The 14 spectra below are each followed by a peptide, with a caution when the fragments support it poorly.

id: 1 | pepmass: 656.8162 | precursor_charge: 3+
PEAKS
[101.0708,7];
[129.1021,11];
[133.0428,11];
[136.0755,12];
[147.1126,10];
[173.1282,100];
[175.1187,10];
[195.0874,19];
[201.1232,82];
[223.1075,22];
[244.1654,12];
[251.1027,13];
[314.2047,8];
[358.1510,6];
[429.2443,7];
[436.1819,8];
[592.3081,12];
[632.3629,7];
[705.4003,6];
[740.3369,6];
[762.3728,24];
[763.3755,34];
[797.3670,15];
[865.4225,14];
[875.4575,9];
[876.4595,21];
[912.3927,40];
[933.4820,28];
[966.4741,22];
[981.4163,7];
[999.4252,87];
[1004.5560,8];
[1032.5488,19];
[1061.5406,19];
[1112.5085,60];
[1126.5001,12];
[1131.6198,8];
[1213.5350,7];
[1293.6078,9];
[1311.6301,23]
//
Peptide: no peptide assigned

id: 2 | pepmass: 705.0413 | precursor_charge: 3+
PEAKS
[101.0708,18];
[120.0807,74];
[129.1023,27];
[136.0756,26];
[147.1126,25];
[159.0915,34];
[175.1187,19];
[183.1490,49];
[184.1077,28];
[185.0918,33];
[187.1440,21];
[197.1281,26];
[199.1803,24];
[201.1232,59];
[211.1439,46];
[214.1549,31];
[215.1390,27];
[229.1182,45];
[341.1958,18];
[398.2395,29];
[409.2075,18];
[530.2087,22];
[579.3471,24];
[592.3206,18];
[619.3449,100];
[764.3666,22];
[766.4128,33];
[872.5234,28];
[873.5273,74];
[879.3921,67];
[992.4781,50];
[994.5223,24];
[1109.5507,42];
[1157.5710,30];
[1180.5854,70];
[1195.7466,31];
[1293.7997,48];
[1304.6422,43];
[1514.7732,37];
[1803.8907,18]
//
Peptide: not identified

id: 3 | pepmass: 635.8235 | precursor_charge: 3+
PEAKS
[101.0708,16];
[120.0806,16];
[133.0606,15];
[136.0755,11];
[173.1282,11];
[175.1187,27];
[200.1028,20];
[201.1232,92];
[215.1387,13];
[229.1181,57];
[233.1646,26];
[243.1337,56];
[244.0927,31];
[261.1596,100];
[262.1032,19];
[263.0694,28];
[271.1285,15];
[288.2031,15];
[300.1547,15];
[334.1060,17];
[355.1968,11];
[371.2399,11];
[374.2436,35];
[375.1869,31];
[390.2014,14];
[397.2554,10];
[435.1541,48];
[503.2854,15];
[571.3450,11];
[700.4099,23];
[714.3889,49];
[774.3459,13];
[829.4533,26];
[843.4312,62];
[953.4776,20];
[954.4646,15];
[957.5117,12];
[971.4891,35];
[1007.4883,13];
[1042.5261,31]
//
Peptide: unassigned

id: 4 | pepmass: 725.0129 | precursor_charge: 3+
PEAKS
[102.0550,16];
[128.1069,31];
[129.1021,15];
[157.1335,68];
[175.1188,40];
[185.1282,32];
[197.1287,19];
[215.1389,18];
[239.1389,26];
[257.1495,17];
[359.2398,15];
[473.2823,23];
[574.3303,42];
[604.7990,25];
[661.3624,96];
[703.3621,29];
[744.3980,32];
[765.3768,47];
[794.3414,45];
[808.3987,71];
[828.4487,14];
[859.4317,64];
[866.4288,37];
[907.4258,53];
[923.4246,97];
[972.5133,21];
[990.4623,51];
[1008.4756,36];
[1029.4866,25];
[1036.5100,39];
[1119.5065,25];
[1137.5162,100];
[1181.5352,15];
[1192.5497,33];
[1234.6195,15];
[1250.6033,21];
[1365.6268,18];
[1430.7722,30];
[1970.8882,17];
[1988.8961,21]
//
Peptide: MRLTEFETVALTEEC[+57.0215]TSR (tentative, 60%)
Annotated peaks: 102.0550 [E immonium], 175.1188 [y1], 907.4258 [b7], 990.4623 [b8-H2O], 1008.4756 [b8]

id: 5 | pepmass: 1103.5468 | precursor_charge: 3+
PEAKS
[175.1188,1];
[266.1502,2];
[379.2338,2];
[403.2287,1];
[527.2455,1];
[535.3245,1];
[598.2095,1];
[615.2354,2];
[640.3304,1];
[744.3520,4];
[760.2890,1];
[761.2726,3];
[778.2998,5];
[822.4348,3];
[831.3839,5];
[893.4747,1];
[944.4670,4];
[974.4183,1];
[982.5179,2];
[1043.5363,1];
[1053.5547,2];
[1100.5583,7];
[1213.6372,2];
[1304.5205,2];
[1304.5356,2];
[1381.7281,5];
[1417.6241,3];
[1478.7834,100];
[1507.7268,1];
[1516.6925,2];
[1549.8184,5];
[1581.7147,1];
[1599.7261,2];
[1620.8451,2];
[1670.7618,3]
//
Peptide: ADENGGAYPVSNELVTAAAPPALGVLSPEDIDR (confident, 99%)
Matched intensity: 93%
Annotated peaks: 175.1188 [y1], 266.1502 [int APP], 379.2338 [int PPAL], 403.2287 [y3], 527.2455 [int PVSNE], 535.3245 [int PPALGV], 598.2095 [b7-NH3], 615.2354 [b7], 640.3304 [int PVSNEL], 744.3520 [y6], 760.2890 [b8-H2O], 761.2726 [b8-NH3], 778.2998 [b8], 831.3839 [y7], 944.4670 [y8], 974.4183 [b10], 1043.5363 [y9], 1100.5583 [y10], 1213.6372 [y11], 1304.5356 [b13], 1381.7281 [y13], 1417.6241 [b14], 1478.7834 [y14], 1516.6925 [b15], 1549.8184 [y15], 1599.7261 [b16-H2O], 1620.8451 [y16], 1670.7618 [b17-H2O]

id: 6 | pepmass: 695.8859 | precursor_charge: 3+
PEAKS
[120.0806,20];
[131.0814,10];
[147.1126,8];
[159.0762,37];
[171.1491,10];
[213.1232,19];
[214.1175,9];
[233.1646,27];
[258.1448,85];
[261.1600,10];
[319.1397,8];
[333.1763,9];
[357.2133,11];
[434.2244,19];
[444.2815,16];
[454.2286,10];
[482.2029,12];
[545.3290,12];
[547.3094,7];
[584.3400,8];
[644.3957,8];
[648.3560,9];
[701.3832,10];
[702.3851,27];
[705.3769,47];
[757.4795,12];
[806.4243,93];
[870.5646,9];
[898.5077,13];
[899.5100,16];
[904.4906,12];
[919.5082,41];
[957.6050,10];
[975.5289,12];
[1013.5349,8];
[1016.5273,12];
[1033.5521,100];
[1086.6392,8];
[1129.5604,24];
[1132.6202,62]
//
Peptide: none found

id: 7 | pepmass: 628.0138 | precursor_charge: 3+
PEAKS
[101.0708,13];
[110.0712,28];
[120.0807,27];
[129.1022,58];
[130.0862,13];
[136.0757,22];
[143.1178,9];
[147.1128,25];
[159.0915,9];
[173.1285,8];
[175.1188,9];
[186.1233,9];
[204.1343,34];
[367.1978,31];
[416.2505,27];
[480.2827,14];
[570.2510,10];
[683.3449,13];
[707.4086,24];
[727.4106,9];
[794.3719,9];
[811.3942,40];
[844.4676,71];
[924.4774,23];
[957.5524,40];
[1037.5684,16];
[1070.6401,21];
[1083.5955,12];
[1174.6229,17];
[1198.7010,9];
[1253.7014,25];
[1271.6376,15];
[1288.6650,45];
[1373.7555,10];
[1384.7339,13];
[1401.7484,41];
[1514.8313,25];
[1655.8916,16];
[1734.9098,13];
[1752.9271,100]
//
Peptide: no confident match

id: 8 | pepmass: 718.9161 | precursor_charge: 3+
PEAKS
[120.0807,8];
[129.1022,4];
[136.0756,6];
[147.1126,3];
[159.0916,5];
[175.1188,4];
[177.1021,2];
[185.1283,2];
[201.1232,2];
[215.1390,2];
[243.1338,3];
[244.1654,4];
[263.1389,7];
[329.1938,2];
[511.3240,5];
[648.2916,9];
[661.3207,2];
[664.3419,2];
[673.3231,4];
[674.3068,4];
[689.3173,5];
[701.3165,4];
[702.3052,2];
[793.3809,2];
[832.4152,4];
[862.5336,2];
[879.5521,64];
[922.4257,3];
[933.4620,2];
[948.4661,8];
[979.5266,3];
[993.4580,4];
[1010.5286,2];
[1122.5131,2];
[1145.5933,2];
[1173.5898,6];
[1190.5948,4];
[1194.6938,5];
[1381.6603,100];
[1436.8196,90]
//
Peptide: no peptide assigned

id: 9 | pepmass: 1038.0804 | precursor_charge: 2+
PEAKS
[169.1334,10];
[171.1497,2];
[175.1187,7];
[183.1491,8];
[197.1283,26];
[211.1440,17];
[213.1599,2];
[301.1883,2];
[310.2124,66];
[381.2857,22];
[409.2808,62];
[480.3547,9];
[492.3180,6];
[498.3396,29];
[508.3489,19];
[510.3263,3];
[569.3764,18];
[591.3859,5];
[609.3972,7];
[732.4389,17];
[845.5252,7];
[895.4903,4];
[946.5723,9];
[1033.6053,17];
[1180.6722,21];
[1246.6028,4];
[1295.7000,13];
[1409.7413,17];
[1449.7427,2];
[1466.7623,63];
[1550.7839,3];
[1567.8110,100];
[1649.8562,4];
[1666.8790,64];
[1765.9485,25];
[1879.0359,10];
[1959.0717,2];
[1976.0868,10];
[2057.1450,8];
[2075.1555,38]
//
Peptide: VPLAHDILPSGHHVTPKTR (doubtful, 35%)
Annotated peaks: 169.1334 [a2], 175.1187 [y1], 197.1283 [b2], 310.2124 [b3], 1765.9485 [y16], 1879.0359 [y17], 1959.0717 [y18-NH3], 1976.0868 [y18], 2075.1555 [parent]

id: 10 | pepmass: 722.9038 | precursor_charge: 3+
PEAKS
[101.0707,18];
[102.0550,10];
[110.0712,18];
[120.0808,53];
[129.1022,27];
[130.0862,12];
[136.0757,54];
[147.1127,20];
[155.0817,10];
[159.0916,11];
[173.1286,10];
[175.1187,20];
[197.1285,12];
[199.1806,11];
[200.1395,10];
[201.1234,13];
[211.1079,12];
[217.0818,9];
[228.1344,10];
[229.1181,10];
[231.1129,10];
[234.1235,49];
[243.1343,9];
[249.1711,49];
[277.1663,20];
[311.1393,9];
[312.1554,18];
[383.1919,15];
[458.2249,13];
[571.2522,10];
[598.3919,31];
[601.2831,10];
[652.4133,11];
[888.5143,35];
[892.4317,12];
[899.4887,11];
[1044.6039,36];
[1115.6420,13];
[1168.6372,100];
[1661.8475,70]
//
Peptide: unidentified

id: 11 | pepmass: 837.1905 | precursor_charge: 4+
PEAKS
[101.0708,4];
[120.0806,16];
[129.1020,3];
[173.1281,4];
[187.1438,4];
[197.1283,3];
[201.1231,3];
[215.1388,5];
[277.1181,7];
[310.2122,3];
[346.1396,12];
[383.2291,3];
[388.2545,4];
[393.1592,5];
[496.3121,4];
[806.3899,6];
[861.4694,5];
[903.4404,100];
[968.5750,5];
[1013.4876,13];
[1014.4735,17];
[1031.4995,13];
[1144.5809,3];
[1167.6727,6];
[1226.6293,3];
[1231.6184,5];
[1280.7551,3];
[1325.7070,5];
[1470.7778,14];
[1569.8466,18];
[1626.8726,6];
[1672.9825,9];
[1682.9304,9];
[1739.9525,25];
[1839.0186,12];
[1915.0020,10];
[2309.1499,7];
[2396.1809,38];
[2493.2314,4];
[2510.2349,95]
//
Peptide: ITLSVTQSKPQTGEVIGVFESIQPSDTDLGAK (fairly confident, 90%)
Matched intensity: 58%
Annotated peaks: 101.0708 [Q immonium], 120.0806 [F immonium], 129.1020 [y1-H2O], 187.1438 [a2], 197.1283 [b2-H2O], 201.1231 [y2-NH3], 215.1388 [b2], 277.1181 [int FE], 310.2122 [b3-H2O], 388.2545 [y4], 496.3121 [b5-H2O], 806.3899 [y8], 861.4694 [b17-H2O++], 903.4404 [y9], 1013.4876 [y10-H2O], 1014.4735 [y10-NH3], 1031.4995 [y10], 1144.5809 [y11], 1231.6184 [y12], 1470.7778 [b14], 1569.8466 [b15], 1682.9304 [b16], 1739.9525 [b17], 1839.0186 [b18]

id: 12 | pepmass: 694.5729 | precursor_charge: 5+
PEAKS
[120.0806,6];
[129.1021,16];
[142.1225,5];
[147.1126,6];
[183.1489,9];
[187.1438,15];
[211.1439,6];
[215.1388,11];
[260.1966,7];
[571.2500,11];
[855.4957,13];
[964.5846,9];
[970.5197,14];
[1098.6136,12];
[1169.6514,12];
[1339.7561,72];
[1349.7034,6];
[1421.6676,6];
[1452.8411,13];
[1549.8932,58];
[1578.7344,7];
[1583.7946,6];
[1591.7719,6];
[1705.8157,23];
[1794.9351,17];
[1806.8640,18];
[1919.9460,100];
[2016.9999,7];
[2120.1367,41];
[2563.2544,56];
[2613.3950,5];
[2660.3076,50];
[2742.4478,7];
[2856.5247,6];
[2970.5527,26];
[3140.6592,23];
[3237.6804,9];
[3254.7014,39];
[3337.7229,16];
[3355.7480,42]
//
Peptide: ITNGLDLEDKLHPGGPFDPLGLAKDPDQAAILK (confident, 99%)
Matched intensity: 74%
Annotated peaks: 120.0806 [F immonium], 129.1021 [y1-H2O], 147.1126 [y1], 183.1489 [int PL-CO], 187.1438 [y3++], 211.1439 [int PL], 215.1388 [b2], 260.1966 [y2], 571.2500 [int PGGPFD], 855.4957 [y8], 970.5197 [y9], 1098.6136 [y10], 1169.6514 [y11], 1339.7561 [y13], 1349.7034 [b12], 1452.8411 [y14], 1549.8932 [y15], 1919.9460 [b18], 2016.9999 [b19], 2120.1367 [y21], 2613.3950 [y25], 2742.4478 [y26], 2970.5527 [y28], 3140.6592 [y30], 3237.6804 [y31-NH3], 3254.7014 [y31], 3337.7229 [y32-H2O], 3355.7480 [y32]

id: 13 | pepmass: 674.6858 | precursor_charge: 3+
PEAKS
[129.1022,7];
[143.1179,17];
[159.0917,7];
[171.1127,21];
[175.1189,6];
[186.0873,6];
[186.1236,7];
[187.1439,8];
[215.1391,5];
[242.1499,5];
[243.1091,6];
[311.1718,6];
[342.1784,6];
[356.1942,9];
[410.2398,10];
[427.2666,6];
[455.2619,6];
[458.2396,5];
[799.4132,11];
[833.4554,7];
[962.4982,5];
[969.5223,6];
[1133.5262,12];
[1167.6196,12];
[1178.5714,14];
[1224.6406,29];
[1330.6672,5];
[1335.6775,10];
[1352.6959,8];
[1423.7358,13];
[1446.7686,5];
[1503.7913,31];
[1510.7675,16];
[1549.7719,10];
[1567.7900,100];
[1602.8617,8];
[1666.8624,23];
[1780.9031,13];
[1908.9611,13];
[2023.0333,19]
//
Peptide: AVDAKDATLETGKGAVGYAGK (tentative, 60%)
Annotated peaks: 129.1022 [y1-H2O], 143.1179 [a2], 171.1127 [b2], 186.1236 [y2-H2O], 833.4554 [y17++], 1510.7675 [b16-NH3], 1567.7900 [b17-NH3]

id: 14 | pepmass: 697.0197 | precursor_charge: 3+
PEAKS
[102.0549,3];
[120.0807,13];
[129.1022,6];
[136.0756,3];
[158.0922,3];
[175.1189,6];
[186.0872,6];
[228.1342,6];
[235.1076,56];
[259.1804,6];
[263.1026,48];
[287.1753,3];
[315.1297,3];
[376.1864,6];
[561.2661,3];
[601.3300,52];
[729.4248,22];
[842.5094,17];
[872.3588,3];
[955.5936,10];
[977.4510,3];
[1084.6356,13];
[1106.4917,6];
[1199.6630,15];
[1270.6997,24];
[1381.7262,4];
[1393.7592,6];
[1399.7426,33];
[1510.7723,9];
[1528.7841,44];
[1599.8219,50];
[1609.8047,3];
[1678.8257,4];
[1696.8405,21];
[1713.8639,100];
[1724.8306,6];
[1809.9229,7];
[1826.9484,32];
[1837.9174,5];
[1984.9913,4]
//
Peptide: no peptide assigned

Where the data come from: Sampled organism(s): Nicotiana benthamiana. The study isolates plant Cajal bodies from Nicotiana benthamiana leaves by fluorescence-activated nuclei and particle sorting of coilin-GFP-labelled particles and profiles them by label-free proteomics against nuclear input and negative-control samples. TurboID proximity labelling with Cajal body proteins as baits, against free TurboID, complements the isolated proteome. The deposited runs are search-engine peak list partitions, each pooling spectra from all samples of one experiment. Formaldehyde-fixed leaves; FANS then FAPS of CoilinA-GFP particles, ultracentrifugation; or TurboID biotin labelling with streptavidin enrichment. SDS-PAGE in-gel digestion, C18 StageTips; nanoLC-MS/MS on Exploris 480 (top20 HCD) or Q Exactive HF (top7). enzyme=trypsin. The software merged each recognised isotope cluster into one peak at charge 1.